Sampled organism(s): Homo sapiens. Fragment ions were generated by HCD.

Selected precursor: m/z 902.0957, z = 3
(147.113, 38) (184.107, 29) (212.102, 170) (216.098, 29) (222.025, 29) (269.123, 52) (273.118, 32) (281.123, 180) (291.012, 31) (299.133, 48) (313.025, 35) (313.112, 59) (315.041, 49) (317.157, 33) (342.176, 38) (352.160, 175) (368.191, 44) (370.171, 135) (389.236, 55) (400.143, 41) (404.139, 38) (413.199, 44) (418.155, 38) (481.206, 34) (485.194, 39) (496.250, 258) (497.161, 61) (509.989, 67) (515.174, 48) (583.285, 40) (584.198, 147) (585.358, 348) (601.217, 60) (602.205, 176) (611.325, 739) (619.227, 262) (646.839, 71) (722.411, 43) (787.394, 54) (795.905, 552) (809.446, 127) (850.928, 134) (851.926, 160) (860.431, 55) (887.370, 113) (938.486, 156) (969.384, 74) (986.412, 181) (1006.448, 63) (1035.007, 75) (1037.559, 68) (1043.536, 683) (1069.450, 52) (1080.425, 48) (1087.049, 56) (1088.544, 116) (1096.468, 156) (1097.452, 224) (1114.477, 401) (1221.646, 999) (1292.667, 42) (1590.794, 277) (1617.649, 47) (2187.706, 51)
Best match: AGSDSNSPGNVQPNSAPSVESHPVLEK (99%)
Modifications: none
Chemical formula: C112H178N34O44
Calculated mass: 2703.2736 Da
Precursor error: -3.1 ppm
Share of listed intensity explained: 84%
Bond coverage: 15 of 26
Protein: YTH domain-containing family protein 1 (YTHDF1, Q9BYJ9)
Residues: 344-370
Protein's organism: Homo sapiens
Order not fixed by the main ion series: A1-S3, D4-S5, P8-V11, P13-S15, P17-S18, P23-V24, L25-E26
Matched peaks: y1 (147.113) | internal PN-CO (184.107) | internal PN (212.102) | b3 (216.098) | internal PGN (269.123) | internal NSA (273.118) | internal NSP-H2O (281.123) | internal NSP (299.133) | b4-H2O (313.112) | internal NVQ (342.176) | internal PGNV (368.191) | internal PNSA (370.171) | y3 (389.236) | b5-H2O (400.143) | internal SDSN (404.139) | internal PSVE (413.199) | b5 (418.155) | internal PGNVQ (496.250) | b6-NH3 (515.174) | y5 (585.358) | b7-H2O (601.217) | b7-NH3 (602.205) | y11²⁺ (611.325) | b7 (619.227) | y12²⁺ (646.839) | y6 (722.411) | y15-NH3²⁺ (787.394) | y15²⁺ (795.905) | y7 (809.446) | y16-H2O²⁺ (850.928) | y8 (938.486) | b11-NH3 (969.384) | b11 (986.412) | y20-NH3²⁺ (1035.007) | y9 (1037.559) | y20²⁺ (1043.536) | y21²⁺ (1087.049) | b12-H2O (1096.468) | b12-NH3 (1097.452) | b12 (1114.477) | y11 (1221.646) | y12 (1292.667) | y15 (1590.794)